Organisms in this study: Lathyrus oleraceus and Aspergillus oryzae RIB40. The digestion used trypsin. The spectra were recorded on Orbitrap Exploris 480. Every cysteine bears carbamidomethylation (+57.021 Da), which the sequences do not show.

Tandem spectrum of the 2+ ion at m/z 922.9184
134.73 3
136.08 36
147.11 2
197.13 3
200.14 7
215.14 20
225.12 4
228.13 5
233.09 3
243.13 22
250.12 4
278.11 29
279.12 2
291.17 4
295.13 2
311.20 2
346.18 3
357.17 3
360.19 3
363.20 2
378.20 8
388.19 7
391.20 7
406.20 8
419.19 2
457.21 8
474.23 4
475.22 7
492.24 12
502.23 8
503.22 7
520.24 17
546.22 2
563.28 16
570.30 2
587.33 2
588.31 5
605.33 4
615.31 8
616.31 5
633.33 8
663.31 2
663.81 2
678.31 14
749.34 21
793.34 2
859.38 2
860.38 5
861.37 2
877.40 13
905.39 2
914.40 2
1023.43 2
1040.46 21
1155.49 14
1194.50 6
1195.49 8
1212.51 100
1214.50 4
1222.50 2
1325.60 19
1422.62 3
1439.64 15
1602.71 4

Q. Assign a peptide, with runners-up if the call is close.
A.
  ELYNIGDYQADANSGSK - 99%

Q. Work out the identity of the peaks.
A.
136.08	immonium Y
147.11	y1
200.14	int NI-CO
215.14	a2
225.12	b2-H2O
228.13	int NI
243.13	b2
250.12	int YN-CO
278.11	int YN
291.17	y3
360.19	y4-H2O
378.20	y4
388.19	b3-H2O
391.20	int LYN
406.20	b3
474.23	y5-H2O
475.22	y5-NH3
492.24	y5
502.23	b4-H2O
503.22	b4-NH3
520.24	b4
563.28	y6
605.33	a5
615.31	b5-H2O
633.33	b5
678.31	y7
749.34	y8
793.34	y15-NH3++
860.38	y9-NH3
877.40	y9
914.40	p-NH3++
1023.43	y10-NH3
1040.46	y10
1155.49	y11
1194.50	y12-H2O
1195.49	y12-NH3
1212.51	y12
1325.60	y13
1422.62	y14-NH3
1439.64	y14
1602.71	y15

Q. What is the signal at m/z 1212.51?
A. It is y12 at m/z 1212.51: the last 12 residues (GDYQADANSGSK), charge 1+.